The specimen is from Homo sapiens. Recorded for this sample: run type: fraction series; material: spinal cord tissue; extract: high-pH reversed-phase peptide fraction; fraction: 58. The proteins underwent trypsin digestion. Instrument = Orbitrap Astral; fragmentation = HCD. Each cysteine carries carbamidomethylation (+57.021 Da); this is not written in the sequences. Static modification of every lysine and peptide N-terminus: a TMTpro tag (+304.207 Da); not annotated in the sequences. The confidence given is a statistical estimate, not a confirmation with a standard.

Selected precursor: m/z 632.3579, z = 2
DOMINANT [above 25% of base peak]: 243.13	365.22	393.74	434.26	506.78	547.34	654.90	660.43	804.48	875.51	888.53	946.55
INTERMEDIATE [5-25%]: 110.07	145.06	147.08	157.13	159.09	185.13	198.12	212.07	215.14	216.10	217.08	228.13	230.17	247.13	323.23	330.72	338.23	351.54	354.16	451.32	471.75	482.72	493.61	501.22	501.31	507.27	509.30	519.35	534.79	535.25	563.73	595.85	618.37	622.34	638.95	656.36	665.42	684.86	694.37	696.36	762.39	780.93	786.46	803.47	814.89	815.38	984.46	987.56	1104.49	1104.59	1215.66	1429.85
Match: EIISGAAALD
Reliability: 0.99
Mass error: -2.4 ppm | Cleavages seen: 7 of 9 | From protein: ATP synthase F(1) complex subunit gamma, mitochondrial (ATP5F1C, P36542) | Position in protein: 289-298 | Protein's organism: Homo sapiens | Termini: one end was not made by the enzyme
Explained peaks:
| m/z | ion |
|---|---|
| 547.34 | b2 |
| 875.51 | b6 |
| 434.26 | b1 |
| 660.43 | b3 |
| 804.48 | b5 |
| 946.55 | b7 |
| 247.13 | y2 |
| 216.10 | internal SGA |
| 519.35 | a2 |
| 786.46 | b5-H2O |